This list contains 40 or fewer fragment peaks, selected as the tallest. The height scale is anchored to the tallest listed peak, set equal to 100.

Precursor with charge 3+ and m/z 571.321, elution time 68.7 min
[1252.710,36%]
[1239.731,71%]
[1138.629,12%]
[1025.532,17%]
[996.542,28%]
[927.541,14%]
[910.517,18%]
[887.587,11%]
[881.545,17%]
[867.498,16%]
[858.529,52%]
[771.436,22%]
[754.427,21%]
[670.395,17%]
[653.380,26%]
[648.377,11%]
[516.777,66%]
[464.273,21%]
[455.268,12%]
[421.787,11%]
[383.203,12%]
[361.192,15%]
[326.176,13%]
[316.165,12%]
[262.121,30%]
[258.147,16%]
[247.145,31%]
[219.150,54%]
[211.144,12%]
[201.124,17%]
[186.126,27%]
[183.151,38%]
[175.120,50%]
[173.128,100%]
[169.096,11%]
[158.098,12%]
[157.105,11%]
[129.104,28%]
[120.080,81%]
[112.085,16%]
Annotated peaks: {"y1 +R": 175.120, "y6": 771.436, "y8 +GV": 927.541, "y8++": 464.273, "y11 +PID": 1252.710, "b2 +VF": 247.145, "b3 +N": 361.192, "b6 +VPI": 670.395, "y5-NH3": 653.380, "y6-NH3": 754.427, "y8-NH3": 910.517, "y8-H2O++": 455.268, "y10-NH3": 1138.629, "b10-NH3": 1025.532, "a2": 219.150, "internal VT-CO": 173.128, "internal PI-CO": 183.151, "internal VT": 201.124, "internal PI": 211.144, "internal GVT": 258.147, "internal FN": 262.121, "Imm-F": 120.080}
Candidate: VFNVPIDGVTPELRR [0.99]
Modified residues: none
Elemental formula: C77H126N22O22
Explained intensity: 61%
Bond coverage: 7 of 14
Source protein: DNA polymerase I (polA, Q8NQS1)
Residues whose order the peaks leave open: V1-F2, P5-I6, G8-V9, T10-R14

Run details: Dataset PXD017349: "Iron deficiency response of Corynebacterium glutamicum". The sample derives from Corynebacterium glutamicum ATCC 13032. Cells disrupted by bead beating; soluble proteins digested in solution with trypsin; ultrafiltered through a 10 kDa filter; nanoLC-MS/MS shotgun (DDA) and SWATH-MS on a TripleTOF 6600. Recorded for this sample: strain: ATCC 13032; genotype: wild type; material: cells; medium: glucose minimal medium; time: late exponential phase; treatment: regular iron; dose: 36 µM iron. Peptides were produced with trypsin as the protease. The peptides were measured on TripleTOF 6600.